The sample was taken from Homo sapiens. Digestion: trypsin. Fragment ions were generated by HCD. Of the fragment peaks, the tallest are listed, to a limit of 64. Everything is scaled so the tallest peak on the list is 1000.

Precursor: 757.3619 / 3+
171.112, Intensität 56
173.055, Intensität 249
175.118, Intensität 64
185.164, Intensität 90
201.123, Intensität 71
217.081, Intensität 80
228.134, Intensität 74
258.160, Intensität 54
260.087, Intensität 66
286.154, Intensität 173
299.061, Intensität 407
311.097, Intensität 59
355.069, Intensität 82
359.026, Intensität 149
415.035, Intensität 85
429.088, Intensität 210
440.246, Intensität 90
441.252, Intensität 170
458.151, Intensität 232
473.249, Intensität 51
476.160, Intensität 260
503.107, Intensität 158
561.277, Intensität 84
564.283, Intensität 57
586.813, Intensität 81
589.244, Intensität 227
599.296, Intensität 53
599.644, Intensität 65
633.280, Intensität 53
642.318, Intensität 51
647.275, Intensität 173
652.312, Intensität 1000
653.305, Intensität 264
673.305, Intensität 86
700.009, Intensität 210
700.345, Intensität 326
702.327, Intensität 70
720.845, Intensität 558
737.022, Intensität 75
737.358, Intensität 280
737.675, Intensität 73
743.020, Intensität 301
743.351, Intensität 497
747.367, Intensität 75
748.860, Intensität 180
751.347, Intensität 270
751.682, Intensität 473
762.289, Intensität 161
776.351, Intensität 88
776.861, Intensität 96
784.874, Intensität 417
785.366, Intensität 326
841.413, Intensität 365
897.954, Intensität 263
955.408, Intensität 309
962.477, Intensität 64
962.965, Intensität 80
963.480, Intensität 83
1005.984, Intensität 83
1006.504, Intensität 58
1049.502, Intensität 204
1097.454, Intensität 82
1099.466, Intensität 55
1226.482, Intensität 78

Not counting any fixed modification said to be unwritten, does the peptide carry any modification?
Yes, this peptide has carbamylation on the N-terminus and carbamidomethylation on C10.

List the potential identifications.
[Carbamyl]-ESSELLQHPC[Carbamidomethyl]TPSGERPFR, probability 99%

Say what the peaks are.
y1 +R (175.118), y8++ (473.249), y11++ +PC[Carbamidomethyl]T (652.312), y12++ +H (720.845), y13++ +Q (784.874), y14++ +L (841.413), y15++ +L (897.954), y16++ +E (962.477), y17++ +S (1005.984), y18++ +S (1049.502), y18+++ (700.009), b1 +[Carbamyl]-E (173.055), b2 +S (260.087), b4 +SE (476.160), b5 +L (589.244), b6 +L (702.327), y13-NH3++ (776.351), b4-H2O (458.151), precursor-H2O+++ (751.347), precursor-NH3+++ (751.682), internal-SE (217.081), y18+++ M+1 (700.345)